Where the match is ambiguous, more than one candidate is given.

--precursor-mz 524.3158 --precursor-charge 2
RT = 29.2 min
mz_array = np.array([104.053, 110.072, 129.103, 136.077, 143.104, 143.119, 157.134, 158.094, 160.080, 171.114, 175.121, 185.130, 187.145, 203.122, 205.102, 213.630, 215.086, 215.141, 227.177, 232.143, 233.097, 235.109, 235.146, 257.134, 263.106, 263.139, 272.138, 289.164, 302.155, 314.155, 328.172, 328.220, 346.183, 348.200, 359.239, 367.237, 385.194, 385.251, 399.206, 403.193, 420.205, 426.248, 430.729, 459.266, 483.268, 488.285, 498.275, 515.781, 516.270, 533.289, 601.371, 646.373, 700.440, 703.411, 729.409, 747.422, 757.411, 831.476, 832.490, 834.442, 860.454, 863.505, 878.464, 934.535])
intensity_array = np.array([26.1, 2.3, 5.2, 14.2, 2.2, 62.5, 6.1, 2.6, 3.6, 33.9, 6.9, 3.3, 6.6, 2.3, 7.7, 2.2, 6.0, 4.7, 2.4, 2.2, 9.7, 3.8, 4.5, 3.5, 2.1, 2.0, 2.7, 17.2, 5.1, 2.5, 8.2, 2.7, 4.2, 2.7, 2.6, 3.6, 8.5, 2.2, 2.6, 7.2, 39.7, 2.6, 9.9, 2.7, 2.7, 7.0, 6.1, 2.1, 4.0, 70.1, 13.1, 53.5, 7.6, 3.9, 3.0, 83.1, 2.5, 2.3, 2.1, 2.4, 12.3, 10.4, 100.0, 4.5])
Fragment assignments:
136.08 → imm. Y
601.37 → y5
863.51 → y7
700.44 → y6
488.29 → y4
175.12 → y1
157.13 → a2
934.54 → y8
185.13 → b2
459.27 → y8-NH3²⁺
359.24 → y3
158.09 → y1-NH3
Ranked matches:
  LAYVLEAIR	strong, 90%
PTMs: none
Elemental formula: C49H82N12O13
Precursor mass error: +4.4 ppm
Protein match: Large ribosomal subunit protein uL10 (rplJ, A0A8S0WWA0)
Taxon: Acididesulfobacillus acetoxydans
Precursor neutral mass: 1046.617 Da
Stretches of unproven order: A7-I8
Probable second peptide in the scan: AVMTLLMGGR (2+), giving b2 171.11, y2 232.14, y3 289.16, b3 302.16, y4 420.21, y5 533.29, y6 646.37, y7 747.42, y8 878.46

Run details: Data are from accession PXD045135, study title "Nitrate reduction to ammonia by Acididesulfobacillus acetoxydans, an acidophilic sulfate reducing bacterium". Taxon: Acididesulfobacillus acetoxydans. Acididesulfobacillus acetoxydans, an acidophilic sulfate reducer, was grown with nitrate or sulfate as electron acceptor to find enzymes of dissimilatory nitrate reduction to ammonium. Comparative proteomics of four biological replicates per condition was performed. Sample conditions: strain: DSM 29876; material: cells; medium: anoxic basal medium with glycerol and yeast extract; time: mid-exponential phase; treatment: nitrate as electron acceptor (20 mM nitrate). Proteolytic enzyme: trypsin. Fragmentation by HCD; spectra measured on Orbitrap Exploris 480.